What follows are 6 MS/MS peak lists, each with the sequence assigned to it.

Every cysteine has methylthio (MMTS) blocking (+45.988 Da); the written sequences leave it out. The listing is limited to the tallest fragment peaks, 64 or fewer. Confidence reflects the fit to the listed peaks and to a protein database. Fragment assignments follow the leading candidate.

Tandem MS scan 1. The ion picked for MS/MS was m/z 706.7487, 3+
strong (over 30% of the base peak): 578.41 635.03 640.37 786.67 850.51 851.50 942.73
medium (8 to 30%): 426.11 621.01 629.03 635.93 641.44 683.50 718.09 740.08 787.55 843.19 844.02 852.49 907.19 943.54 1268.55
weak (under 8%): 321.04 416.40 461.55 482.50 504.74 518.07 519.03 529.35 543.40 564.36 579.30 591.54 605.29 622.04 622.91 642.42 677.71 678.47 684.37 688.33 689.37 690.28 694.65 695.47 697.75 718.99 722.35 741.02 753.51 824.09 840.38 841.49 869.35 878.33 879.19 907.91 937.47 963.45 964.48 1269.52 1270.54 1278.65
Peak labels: 543.40 y5, 640.37 y6 +P, 753.51 y7 +L, 850.51 y8 +P, 426.11 y8^2, 591.54 y11^2 +AFI, 1278.65 y12 +P, 718.09 y13^2 +R, 786.67 y14^2 +H, 843.19 y15^2 +L, 942.73 y18^2 +AGA, 629.03 y18^3, 840.38 b8, 937.47 b9 +P, 504.74 b10^2 +A, 578.41 b11^2 +F, 1268.55 b12 +I, 635.03 b12^2, 683.50 b13^2 +P, 740.08 b14^2 +L, 824.09 b16^2 +PA, 907.19 y17^2 or b18-H2O^2, 641.44 y6 13C, 851.50 y8 13C, 1269.52 b12 13C
Proposed peptide: SFAGALHRPAFIPLPALALR (99%)
Mods: none; Elemental formula: C101H160N28O22; Precursor error: -0.9 ppm; Protein match: Epimerase family protein SDR39U1 (BEMITA_LOCUS8047, A0A9P0AD24); Order not fixed by the main ion series: S1-F2, A3-A5, L17-R20

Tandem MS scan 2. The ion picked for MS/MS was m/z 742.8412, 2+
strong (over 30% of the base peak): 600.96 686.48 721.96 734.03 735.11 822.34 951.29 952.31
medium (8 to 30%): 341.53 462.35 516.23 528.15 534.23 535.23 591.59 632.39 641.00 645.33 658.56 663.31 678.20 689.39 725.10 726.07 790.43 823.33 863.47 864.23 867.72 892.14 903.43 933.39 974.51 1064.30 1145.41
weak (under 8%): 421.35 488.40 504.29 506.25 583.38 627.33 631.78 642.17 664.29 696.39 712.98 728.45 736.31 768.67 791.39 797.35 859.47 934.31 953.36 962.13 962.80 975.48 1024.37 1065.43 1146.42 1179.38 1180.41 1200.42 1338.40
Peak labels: 462.35 y4, 678.20 y6 +SE, 822.34 y8 +SG, 951.29 y9 +E, 1064.30 y10 +I, 1179.38 y11 +D, 641.00 y12^2 +T, 534.23 b5, 663.31 b6 +E, 1338.40 b13, 933.39 y9-H2O, 516.23 b5-H2O, 645.33 b6-H2O, 506.25 a5, 734.03 precursor-H2O^2, 535.23 b5 13C, 664.29 b6 13C, 823.33 y8 13C, 952.31 y9 13C, 1065.43 y10 13C
Proposed peptide: GFTDIESGSESDLK (99%)
Mods: none; Elemental formula: C62H97N15O27; Precursor error: +0.0 ppm; Order not fixed by the main ion series: G1-F2, S7-G8, S9-E10, S11-L13

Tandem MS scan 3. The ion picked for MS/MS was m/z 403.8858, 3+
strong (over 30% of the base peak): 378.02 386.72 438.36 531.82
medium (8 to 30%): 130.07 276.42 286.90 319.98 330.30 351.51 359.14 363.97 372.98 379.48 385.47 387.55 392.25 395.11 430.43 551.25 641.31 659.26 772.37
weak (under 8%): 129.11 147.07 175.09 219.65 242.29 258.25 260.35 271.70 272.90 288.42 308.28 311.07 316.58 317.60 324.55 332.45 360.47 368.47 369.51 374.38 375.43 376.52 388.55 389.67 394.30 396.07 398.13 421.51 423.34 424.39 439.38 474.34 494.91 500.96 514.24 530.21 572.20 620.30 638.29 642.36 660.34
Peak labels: 147.07 y1 +K, 438.36 y4 +SGF, 551.25 y5 +I, 276.42 y5^2, 638.29 y6 +S, 319.98 y6^2, 572.20 b4, 286.90 b4^2, 659.26 b5 +S, 330.30 b5^2, 772.37 b6 +I, 386.72 b6^2, 430.43 b7^2 +S, 129.11 y1-H2O, 130.07 y1-NH3, 641.31 b5-H2O, 378.02 b6-H2O^2 or b6-NH3^2, 439.38 y4 13C, 642.36 b5-H2O 13C, 660.34 b5 13C
Proposed peptide: KWAWSISGFK (99%)
Mods: none; Elemental formula: C60H84N14O13; Precursor error: +1.1 ppm; Protein match: Cytochrome b-c1 complex subunit 7 (BEMITA_LOCUS4059, A0A9P0EYU3); Order not fixed by the main ion series: K1-W4, G8-F9

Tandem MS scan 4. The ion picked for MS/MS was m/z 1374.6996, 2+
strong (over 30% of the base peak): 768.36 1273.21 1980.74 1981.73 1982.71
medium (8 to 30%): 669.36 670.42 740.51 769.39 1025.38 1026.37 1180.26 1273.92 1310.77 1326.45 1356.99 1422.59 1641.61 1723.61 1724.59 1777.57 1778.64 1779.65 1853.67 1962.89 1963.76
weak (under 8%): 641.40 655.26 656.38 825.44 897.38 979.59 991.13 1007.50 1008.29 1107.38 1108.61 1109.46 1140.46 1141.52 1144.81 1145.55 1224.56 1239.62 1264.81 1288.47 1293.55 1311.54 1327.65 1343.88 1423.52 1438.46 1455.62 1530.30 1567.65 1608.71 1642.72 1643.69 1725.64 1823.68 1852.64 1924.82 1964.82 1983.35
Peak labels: 825.44 y8, 1025.38 y10 +VT, 1140.46 y11 +D, 1239.62 y12 +V, 1326.45 y13 +S, 1455.62 y14 +E, 1641.61 y15 +W, 1980.74 y18 +PIE, 1180.26 y22^2, 669.36 b6, 768.36 b7 +V, 1107.38 b10 +PIE, 1293.55 b11 +W, 1422.59 b12 +E, 1608.71 b14 +SV, 1723.61 b15 +D, 1273.21 b23^2, 1007.50 y10-H2O, 1438.46 y14-NH3, 1962.89 y18-H2O, 670.42 b6 13C, 769.39 b7 13C, 1026.37 y10 13C, 1327.65 y13 13C, 1423.52 b12 13C, 1642.72 y15 13C, 1724.59 b15 13C, 1963.76 y18-H2O 13C, 1981.73 y18 13C
Proposed peptide: IFEAAHVPIEWESVDVTPVRGPDGK (99%)
Mods: none; Elemental formula: C125H190N32O38; Precursor error: -2.6 ppm; Protein match: Isocitrate dehydrogenase [NAD] subunit, mitochondrial (BEMITA_LOCUS4779, A0A9P0A730); Order not fixed by the main ion series: I1-E3, A4-H6, P8-E10, V16-T17, P18-D23, G24-K25

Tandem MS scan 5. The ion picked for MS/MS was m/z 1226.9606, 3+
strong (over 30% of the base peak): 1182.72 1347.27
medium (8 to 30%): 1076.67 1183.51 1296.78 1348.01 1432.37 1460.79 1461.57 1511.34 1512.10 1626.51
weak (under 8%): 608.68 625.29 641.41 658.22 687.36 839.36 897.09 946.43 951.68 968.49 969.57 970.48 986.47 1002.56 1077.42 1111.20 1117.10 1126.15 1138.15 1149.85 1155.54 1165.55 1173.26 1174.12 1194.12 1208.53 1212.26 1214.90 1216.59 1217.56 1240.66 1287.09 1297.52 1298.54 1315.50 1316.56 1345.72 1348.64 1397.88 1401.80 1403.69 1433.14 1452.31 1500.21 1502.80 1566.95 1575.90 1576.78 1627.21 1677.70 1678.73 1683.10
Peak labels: 1216.59 y11, 1345.72 y12 +E, 1677.70 y15 +FGK, 839.36 y15^2, 897.09 y16^2 +D, 946.43 y17^2 +V, 1076.67 y19^2 +FL, 1182.72 y21^2 +PD, 1296.78 y23^2 +LD, 1347.27 y24^2 +T, 1403.69 y25^2 +L, 1432.37 y26^2 +G, 1460.79 y27^2 +G, 1511.34 y28^2 +T, 1575.90 y29^2 +E, 1626.51 y30^2 +T, 658.22 b6, 986.47 b10, 1315.50 b13 +TLD, 1297.52 b13-H2O, 1217.56 y11 13C, 1316.56 b13 13C, 1678.73 y15 13C
Proposed peptide: VDVNTETGGLTLDPDFLVDFGKEPNGPILAHEIR (99%)
Mods: none; Elemental formula: C164H256N42O54; Precursor error: +0.6 ppm; Protein match: Methanethiol oxidase (BEMITA_LOCUS7486, A0A9P0AC30); Order not fixed by the main ion series: V1-N4, L12-D13, P14-D15, F16-L17, F20-K22, P24-R34

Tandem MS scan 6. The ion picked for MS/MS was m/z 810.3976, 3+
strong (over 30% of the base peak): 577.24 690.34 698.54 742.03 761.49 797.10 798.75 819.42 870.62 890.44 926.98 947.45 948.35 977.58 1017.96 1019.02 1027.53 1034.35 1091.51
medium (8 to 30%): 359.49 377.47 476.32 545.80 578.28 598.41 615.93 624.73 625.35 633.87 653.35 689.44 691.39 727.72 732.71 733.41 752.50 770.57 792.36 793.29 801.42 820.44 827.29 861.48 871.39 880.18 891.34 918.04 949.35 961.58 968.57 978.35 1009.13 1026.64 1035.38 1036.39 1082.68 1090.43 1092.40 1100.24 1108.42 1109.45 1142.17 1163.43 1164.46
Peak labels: 476.32 y4, 577.24 y5 +T, 690.34 y6 +I, 819.42 y7 +E, 890.44 y8 +A, 947.45 y9 +G, 1034.35 y10 +S, 1163.43 y11 +E, 880.18 y17^2, 961.58 y18^2 +Y, 1100.24 y20^2 +YN, 827.29 b6, 1108.42 b9 +PLA, 598.41 b10^2 +S, 633.87 b11^2 +A, 698.54 b12^2 +E, 742.03 b13^2 +S, 770.57 b14^2 +G, 870.62 b16^2 +AE, 926.98 b17^2 +I, 977.58 b18^2 +T, 1142.17 b21^2 +VET, 801.42 y7-H2O, 1090.43 b9-H2O, 624.73 b11-H2O^2, 689.44 b12-H2O^2, 861.48 b16-H2O^2, 918.04 b17-H2O^2, 968.57 b18-H2O^2, 578.28 y5 13C, 691.39 y6 13C, 820.44 y7 13C, 891.34 y8 13C, 948.35 y9 13C, 1035.38 y10 13C, 1109.45 b9 13C, 1164.46 y11 13C
Proposed peptide: ETYNYRPLASAESGAEITVETK (99%)
Mods: none; Elemental formula: C105H165N27O39; Precursor error: -2.0 ppm; Order not fixed by the main ion series: E1-T2, Y3-N4, P7-A9, V19-T21

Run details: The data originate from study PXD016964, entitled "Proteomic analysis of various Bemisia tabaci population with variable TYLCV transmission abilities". The sample comes from Bemisia tabaci. Whole-body proteomes of nine laboratory-reared whitefly populations from two cryptic species (MEAM1 and MED) differing in their ability to transmit Tomato yellow leaf curl virus were compared. The aim was to find insect and bacterial symbiont proteins associated with efficient virus transmission, with three biological and three technical replicates per population. Sample conditions: material: whole adult insects; medium: cotton seedlings. Proteins were cut into peptides with trypsin. Spectra from LTQ Orbitrap Velos. Fragments were measured at unit resolution, so match them within 0.5 m/z.